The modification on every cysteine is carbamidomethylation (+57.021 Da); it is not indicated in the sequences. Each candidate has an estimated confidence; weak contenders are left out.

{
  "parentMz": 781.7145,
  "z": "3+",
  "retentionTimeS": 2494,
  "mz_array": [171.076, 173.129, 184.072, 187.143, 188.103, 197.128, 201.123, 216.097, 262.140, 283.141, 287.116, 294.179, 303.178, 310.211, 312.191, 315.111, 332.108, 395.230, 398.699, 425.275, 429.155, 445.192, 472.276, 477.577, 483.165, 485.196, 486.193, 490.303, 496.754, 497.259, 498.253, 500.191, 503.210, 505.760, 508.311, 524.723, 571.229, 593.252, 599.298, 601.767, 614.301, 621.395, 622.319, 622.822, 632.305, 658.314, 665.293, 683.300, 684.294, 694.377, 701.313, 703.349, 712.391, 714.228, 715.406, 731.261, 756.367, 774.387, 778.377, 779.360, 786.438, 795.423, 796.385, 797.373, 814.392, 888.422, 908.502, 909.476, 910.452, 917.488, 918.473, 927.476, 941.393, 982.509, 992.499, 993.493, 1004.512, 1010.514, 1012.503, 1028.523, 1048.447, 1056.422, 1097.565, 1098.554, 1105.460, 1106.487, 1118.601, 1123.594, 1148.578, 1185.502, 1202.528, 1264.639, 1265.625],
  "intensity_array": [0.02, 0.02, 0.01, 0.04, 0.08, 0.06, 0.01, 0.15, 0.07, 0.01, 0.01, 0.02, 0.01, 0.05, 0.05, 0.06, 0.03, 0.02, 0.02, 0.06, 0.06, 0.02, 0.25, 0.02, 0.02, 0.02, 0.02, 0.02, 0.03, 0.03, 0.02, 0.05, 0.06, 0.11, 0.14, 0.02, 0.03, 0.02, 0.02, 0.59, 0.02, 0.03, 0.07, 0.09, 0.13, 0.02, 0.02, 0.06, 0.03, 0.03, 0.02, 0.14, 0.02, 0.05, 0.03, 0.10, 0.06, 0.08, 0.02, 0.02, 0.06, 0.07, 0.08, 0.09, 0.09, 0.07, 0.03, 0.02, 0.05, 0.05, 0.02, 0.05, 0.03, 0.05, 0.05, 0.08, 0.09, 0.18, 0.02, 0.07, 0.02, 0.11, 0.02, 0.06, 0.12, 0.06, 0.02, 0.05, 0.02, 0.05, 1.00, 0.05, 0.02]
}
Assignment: NTTGEPTLLTIPGCNAACPLDK
Confidence: near certain, 99%
Mods: only the fixed ones; Formula: C98H163N27O35S2; Calculated monoisotopic mass: 2342.1246 Da; Explained intensity: 63%; Cleavages seen: 14 of 21; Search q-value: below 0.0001; Protein's organism: Nezara viridula
Assigned peaks: {"a2": 188.10, "b2": 216.10, "y2": 262.14, "PTL-H2O internal": 294.18, "PTL internal": 312.19, "PGC internal": 315.11, "PTLL internal": 425.28, "PGCN internal": 429.16, "y4": 472.28, "b5-H2O": 485.20, "PGCNA internal": 500.19, "b5": 503.21, "y9(2+)": 524.72, "PGCNAA internal": 571.23, "y11-NH3(2+)": 593.25, "y11(2+)": 601.77, "y5-H2O": 614.30, "y5": 632.31, "y12(2+)": 658.31, "b7-H2O": 683.30, "b7": 701.31, "y6": 703.35, "y7-H2O": 756.37, "y7": 774.39, "b8-H2O": 796.39, "b8-NH3": 797.37, "b8": 814.39, "y8": 888.42, "b9-H2O": 909.48, "b9-NH3": 910.45, "b9": 927.48, "b10-H2O": 1010.51, "b10": 1028.52, "y9": 1048.45, "b11-H2O": 1123.59, "y11-NH3": 1185.50, "y11": 1202.53}

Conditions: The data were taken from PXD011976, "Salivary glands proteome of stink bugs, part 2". Organism: Nezara viridula. Experimental condition: material: salivary glands; sex and stage: mature female; extract: soluble protein extract, trypsin digest. Peptides were generated by digestion with trypsin. Acquired on Q Exactive Plus.